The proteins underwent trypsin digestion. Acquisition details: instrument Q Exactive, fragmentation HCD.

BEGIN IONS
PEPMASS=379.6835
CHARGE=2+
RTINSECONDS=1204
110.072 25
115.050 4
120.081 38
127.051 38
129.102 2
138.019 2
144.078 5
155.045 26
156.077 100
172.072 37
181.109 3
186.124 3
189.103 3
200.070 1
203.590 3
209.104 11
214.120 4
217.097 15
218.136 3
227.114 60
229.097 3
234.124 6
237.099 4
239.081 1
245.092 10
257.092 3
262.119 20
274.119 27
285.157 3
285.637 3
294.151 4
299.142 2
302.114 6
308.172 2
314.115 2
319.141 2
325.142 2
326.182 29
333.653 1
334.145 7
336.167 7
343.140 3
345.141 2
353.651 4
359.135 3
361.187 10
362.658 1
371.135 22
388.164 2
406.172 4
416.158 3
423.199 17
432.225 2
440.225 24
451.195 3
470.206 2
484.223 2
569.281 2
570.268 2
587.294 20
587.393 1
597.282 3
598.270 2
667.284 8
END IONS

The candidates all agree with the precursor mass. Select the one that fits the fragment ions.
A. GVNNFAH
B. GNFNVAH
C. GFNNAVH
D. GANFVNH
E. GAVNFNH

Which one? B, GNFNVAH. Compare the matched b and y ions: 2 for A, 8 for B, 4 for C, 1 for D and 1 for E.

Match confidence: 99%
Fragment ions: H immonium (110.07), F immonium (120.08), a2+ (144.08), b2-NH3+ (155.05), y1+ (156.08), b2+ (172.07), internal NV-CO (186.12), y2-H2O+ (209.10), internal NV (214.12), y2+ (227.11), internal NF-CO (234.12), internal NF (262.12), internal NVA (285.16), y5-NH3++ (285.64), y5++ (294.15), b3-NH3+ (302.11), y3-H2O+ (308.17), b3+ (319.14), y3+ (326.18), internal FNV (361.19), b4-NH3+ (416.16), y4-NH3+ (423.20), internal FNVA (432.23), y4+ (440.23), y5-NH3+ (570.27), y5+ (587.29)